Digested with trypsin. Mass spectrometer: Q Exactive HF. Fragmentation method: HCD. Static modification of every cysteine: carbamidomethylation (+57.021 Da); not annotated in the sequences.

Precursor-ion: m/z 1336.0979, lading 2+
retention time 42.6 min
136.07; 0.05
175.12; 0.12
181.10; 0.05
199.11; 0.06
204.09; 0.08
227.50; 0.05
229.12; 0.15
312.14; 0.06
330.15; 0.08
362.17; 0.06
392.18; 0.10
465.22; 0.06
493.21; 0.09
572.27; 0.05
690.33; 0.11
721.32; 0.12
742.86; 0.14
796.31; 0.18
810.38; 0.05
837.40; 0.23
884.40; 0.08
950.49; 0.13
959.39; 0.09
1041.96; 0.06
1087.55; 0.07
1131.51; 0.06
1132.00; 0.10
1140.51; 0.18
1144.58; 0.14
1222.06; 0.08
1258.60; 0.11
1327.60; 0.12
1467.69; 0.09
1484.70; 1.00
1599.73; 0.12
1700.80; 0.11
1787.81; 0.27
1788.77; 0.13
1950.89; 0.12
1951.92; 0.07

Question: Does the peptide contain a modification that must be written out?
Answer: None.

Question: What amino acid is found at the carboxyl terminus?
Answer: R, arginine.

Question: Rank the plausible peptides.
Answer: VEYPTMYSTDPENGHIFNCIQR
Estimated probability: 0.99

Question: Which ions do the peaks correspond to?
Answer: 136.07 = immonium Y, 175.12 = y1, 181.10 = int PT-H2O, 199.11 = int PT, 229.12 = b2, 312.14 = int PTM-H2O, 330.15 = int PTM, 362.17 = int YPT, 392.18 = b3, 493.21 = int YPTM, 572.27 = b5-H2O, 690.33 = y5, 721.32 = b6, 742.86 = y12^2, 837.40 = y6, 884.40 = b7, 950.49 = y7, 1087.55 = y8, 1131.51 = y19-H2O^2, 1132.00 = y19-NH3^2, 1140.51 = y19^2, 1144.58 = y9, 1222.06 = y20^2, 1258.60 = y10, 1327.60 = prec-NH3^2, 1467.69 = y12-NH3, 1484.70 = y12, 1599.73 = y13, 1700.80 = y14, 1787.81 = y15, 1950.89 = y16

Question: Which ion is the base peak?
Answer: The identity of the m/z 1484.70 peak is y12: the last 12 residues (PENGHIFNCIQR), charge 1+.

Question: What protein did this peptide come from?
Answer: Glutathione S-transferase 3, mitochondrial (MGST3, Q3T100), residues 38 to 59 (shared; other genes: 1).